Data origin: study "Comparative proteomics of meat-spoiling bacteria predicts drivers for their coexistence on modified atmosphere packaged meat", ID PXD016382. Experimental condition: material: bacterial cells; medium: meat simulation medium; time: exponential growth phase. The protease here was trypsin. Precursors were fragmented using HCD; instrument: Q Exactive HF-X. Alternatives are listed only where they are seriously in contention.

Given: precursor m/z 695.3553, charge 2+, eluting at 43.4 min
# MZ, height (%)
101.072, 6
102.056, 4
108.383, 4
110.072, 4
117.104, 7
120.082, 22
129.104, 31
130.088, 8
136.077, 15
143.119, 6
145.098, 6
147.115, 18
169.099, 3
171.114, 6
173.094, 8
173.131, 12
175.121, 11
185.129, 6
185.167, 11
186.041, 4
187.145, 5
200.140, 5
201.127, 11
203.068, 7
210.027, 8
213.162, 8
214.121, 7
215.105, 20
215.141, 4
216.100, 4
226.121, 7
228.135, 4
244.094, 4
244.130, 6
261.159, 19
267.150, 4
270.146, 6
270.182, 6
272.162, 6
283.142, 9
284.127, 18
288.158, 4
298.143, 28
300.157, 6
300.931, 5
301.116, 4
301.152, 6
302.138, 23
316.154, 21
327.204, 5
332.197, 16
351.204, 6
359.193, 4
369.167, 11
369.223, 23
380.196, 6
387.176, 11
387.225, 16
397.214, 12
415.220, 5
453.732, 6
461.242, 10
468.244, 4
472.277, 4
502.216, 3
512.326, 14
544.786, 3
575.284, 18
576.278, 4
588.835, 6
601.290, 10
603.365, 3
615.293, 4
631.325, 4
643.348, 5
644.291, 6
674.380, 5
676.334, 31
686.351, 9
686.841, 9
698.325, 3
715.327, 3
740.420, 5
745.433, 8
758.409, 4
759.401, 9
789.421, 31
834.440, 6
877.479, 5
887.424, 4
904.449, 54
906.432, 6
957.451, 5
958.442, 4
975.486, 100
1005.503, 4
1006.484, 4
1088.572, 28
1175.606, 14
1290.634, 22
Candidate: VN[Deamidated]SIADLTNEANK (99%)
Modified residues: deamidation on N2; Share of listed intensity explained: 62%; Bond coverage: 12 of 12; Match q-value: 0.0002; Neutral mass: 1388.696 Da
Ions assigned: 147.115 = y1 +K, 261.159 = y2 +N, 332.197 = y3 +A, 461.242 = y4 +E, 575.284 = y5 +N, 676.334 = y6 +T, 789.421 = y7 +L, 904.449 = y8 +D, 975.486 = y9 +A, 1088.572 = y10 +I, 544.786 = y10 2+, 1175.606 = y11 +S, 1290.634 = y12 +N[Deamidated], 215.105 = b2 +VN[Deamidated], 302.138 = b3 +S, 415.220 = b4 +I, 601.290 = b6 +AD, 129.104 = y1-H2O, 130.088 = y1-NH3, 244.130 = y2-NH3, 887.424 = y8-NH3, 284.127 = b3-H2O, 397.214 = b4-H2O, 387.225 = a4, 686.351 = precursor-H2O 2+, 686.841 = precursor-NH3 2+, 173.131 = int SI-CO, 185.129 = int IA, 187.145 = int LT-CO, 201.127 = int SI, 203.068 = int N[Deamidated]S, 215.141 = int LT, 216.100 = int TN, 244.094 = int NE, 272.162 = int SIA, 298.143 = int N[Deamidated]SI-H2O, 300.157 = int IAD, 316.154 = int N[Deamidated]SI, 102.056 = Imm-E